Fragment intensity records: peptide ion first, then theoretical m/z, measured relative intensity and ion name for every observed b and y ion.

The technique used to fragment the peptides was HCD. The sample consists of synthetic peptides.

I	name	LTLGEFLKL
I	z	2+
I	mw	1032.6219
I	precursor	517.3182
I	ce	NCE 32
(920.545 56) = y8;
(902.535 7) = b8;
(819.497 100) = y7;
(706.413 86) = y6;
(661.356 7) = b6;
(649.392 9) = y5;
(520.349 20) = y4;
(514.287 4) = b5;
(410.252 4) = y7^2;
(385.245 2) = b4;
(373.281 16) = y3;
(260.197 62) = y2;
(215.139 65) = b2;
(132.102 5) = y1

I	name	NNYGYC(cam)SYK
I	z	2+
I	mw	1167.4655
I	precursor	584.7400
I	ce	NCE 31
(940.387 66) = y7;
(777.324 100) = y6;
(720.302 24) = y5;
(557.239 51) = y4;
(397.208 21) = y3;
(392.156 13) = b3;
(310.176 6) = y2;
(229.093 46) = b2;
(147.113 29) = y1

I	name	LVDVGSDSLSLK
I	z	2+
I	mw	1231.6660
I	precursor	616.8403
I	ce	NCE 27
(1119.589 6) = y11;
(1020.521 100) = y10;
(973.484 1) = b10;
(905.494 21) = y9;
(886.452 1) = b9;
(806.425 66) = y8;
(773.368 1) = b8;
(749.404 10) = y7;
(686.336 1) = b7;
(662.372 4) = y6;
(571.309 1) = b6;
(560.298 2) = y11^2;
(547.345 5) = y5;
(510.764 1) = y10^2;
(484.277 1) = b5;
(460.313 1) = y4;
(453.251 1) = y9^2;
(427.255 6) = b4;
(347.229 5) = y3;
(328.187 44) = b3;
(260.197 1) = y2;
(213.160 37) = b2;
(147.113 2) = y1

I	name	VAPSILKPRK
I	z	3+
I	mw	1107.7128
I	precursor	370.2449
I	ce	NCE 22
(841.562 1) = y7;
(754.530 1) = y6;
(641.446 2) = y5;
(528.362 2) = y4;
(505.329 23) = y9^2;
(469.811 100) = y8^2;
(421.285 3) = y7^2;
(400.267 3) = y3;
(377.769 1) = y6^2;
(321.227 1) = y5^2;
(200.637 1) = y3^2;
(171.113 13) = b2;
(147.113 1) = y1

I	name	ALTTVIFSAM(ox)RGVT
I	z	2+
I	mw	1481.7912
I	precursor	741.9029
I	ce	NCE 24
(1363.740 2) = b13;
(1298.677 7) = y12;
(1264.672 9) = b12;
(1207.650 3) = b11;
(1197.630 11) = y11;
(1096.582 16) = y10;
(1051.549 2) = b10;
(997.514 100) = y9;
(904.514 1) = b9;
(884.429 87) = y8;
(833.477 3) = b8;
(746.445 7) = b7;
(737.361 56) = y7;
(682.374 15) = b13^2;
(650.329 23) = y6;
(649.842 4) = y12^2;
(632.840 36) = b12^2;
(604.329 14) = b11^2;
(599.376 24) = b6;
(579.292 12) = y5;
(548.795 1) = y10^2;
(499.260 1) = y9^2;
(486.292 53) = b5;
(432.257 7) = y4;
(387.224 10) = b4;
(286.176 15) = b3;
(276.155 1) = y3;
(219.134 4) = y2;
(185.128 17) = b2;
(120.066 3) = y1

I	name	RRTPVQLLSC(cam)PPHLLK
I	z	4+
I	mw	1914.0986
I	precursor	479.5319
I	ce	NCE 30
(951.508 10) = y8;
(864.476 6) = y7;
(771.920 8) = b13^2;
(704.445 68) = y6;
(607.393 40) = y5;
(606.338 100) = b10^2;
(590.338 19) = b15^3;
(552.644 24) = b14^3;
(526.322 100) = b9^2;
(514.949 76) = b13^3;
(510.340 20) = y4;
(482.806 45) = b8^2;
(476.258 2) = y8^2;
(432.742 4) = y7^2;
(426.264 68) = b7^2;
(373.281 11) = y3;
(369.722 31) = b6^2;
(352.726 35) = y6^2;
(351.217 9) = b9^3;
(260.197 11) = y2;
(246.817 2) = b6^3;
(207.632 2) = b3^2;
(147.113 30) = y1

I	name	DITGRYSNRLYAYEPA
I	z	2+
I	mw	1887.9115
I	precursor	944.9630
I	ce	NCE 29
(1346.638 2) = y11;
(1183.574 2) = y10;
(1096.542 1) = y9;
(1063.528 1) = b9;
(982.499 2) = y8;
(907.427 2) = b8;
(900.439 4) = b15^2;
(887.450 91) = y15^2;
(851.913 100) = b14^2;
(830.908 5) = y14^2;
(793.384 1) = b7;
(787.392 9) = b13^2;
(780.384 5) = y13^2;
(751.873 2) = y12^2;
(706.352 2) = b6;
(705.860 5) = b12^2;
(670.341 4) = b11^2;
(588.810 3) = b10^2;
(543.289 5) = b5;
(532.268 7) = b9^2;
(330.166 1) = b3;
(316.150 2) = y3;
(229.118 2) = b2;
(187.108 36) = y2

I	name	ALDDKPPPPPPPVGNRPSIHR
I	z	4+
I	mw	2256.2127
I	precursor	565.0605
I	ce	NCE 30
(857.979 13) = y16^2;
(809.452 16) = y15^2;
(760.926 21) = y14^2;
(737.383 8) = b7;
(712.399 49) = y13^2;
(691.704 7) = y19^3;
(663.873 100) = y12^2;
(640.330 12) = b6;
(615.347 85) = y11^2;
(572.322 29) = y16^3;
(566.820 31) = y10^2;
(543.277 2) = b5;
(539.971 9) = y15^3;
(507.620 8) = y14^3;
(475.269 8) = y13^3;
(466.248 11) = b9^2;
(442.918 7) = y12^3;
(417.721 27) = b8^2;
(410.567 5) = y11^3;
(369.195 38) = b7^2;
(320.669 2) = b6^2;
(300.155 2) = b3;
(185.128 17) = b2;
(175.119 11) = y1